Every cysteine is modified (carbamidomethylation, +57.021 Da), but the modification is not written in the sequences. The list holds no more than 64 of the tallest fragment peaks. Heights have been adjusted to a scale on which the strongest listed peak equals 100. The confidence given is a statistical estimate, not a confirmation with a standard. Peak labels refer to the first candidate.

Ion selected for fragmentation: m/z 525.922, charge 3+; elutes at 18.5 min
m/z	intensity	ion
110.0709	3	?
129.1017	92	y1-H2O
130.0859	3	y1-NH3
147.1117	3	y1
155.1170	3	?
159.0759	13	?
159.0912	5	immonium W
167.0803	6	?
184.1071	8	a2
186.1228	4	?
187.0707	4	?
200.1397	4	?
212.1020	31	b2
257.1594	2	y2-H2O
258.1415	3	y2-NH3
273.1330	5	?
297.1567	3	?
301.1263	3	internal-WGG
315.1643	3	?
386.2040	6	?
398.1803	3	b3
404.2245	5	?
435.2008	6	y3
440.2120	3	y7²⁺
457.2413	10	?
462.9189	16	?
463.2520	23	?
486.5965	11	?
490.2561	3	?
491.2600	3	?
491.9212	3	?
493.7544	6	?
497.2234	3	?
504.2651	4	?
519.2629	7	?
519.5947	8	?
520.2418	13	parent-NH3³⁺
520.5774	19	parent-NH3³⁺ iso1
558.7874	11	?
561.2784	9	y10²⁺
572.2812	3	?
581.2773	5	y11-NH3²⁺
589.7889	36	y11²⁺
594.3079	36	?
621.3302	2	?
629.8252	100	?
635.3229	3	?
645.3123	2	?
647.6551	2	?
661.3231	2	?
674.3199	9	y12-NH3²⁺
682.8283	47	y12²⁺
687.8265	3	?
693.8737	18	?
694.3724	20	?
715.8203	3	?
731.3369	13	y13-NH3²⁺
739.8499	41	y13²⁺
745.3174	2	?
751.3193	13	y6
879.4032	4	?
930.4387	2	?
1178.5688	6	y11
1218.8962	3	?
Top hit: PNWGGGKKCGVCQK
Assignment confidence: almost certain, 99%
Modified residues: only the fixed ones; Calculated monoisotopic mass: 1574.7446 Da; From protein: Cysteine and glycine-rich protein 1 (CSRP1, P21291); Position in protein: 2-15; Species: Homo sapiens; Observed mass: 1574.744 Da

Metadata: The sample originates from Homo sapiens. Enzyme used for proteolysis: trypsin. Fragmented by HCD.